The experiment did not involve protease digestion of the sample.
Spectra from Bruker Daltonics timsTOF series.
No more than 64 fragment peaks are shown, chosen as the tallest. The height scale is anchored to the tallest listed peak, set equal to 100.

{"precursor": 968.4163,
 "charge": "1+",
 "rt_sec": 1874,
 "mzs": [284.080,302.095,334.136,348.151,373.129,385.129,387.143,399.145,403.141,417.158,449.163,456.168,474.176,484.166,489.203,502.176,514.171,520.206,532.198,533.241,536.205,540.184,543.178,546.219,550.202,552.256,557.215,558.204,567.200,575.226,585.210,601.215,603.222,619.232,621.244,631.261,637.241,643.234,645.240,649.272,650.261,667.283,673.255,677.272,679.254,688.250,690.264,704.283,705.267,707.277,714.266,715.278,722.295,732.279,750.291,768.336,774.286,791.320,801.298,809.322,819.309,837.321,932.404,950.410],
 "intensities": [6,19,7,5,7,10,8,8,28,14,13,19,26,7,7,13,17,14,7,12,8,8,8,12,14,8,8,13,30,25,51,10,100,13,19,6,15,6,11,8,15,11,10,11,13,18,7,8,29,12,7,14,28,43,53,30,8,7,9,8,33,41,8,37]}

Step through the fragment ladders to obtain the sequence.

Taking the precursor at m/z 968.4163 with its charge of 1+, we get a neutral mass of 967.409 Da.

y ladder (C-terminus first), start = water + proton (19.018):
y(n) 552.256: +533.238 = a gap that this step does not resolve
y(n) 667.283: +115.027 = D
y(n) 768.336: +101.053 = T
From the last y ion to the whole peptide (MH+): 200.08 = a gap that fits A + E, or C + P (order open)

Take a proton (1.007) as the start and read the b series from the N-terminus:
b(n) 417.158: +416.151 = a gap that this step does not resolve
b(n) 474.176: +57.018 = G
b(n) 603.222: +129.046 = E
b(n) 750.291: +147.069 = F
b(n) 837.321: +87.030 = S
Remainder from the last b ion to MH+ minus water: 113.08 = L/I

Together the steps give <200.08>TDGEFSL, with each open stretch written as its mass. Any L could be I.

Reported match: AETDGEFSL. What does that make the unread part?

AE accounts for the 200.08 gap (calc. 200.080).
The peptide's calculated mass is 967.413 Da.

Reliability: 99%
Ions assigned: {"302.095": "int(DGE)", "334.136": "int(GEF)", "399.145": "b4-H2O", "403.141": "int(ETDG)", "417.158": "b4", "449.163": "int(DGEF)", "456.168": "b5-H2O", "474.176": "b5", "552.256": "y5", "575.226": "a6", "585.210": "b6-H2O", "603.222": "b6", "649.272": "y6-H2O", "667.283": "y6", "722.295": "a7", "732.279": "b7-H2O", "750.291": "b7", "768.336": "y7", "809.322": "a8", "819.309": "b8-H2O", "837.321": "b8", "950.410": "parent-H2O"}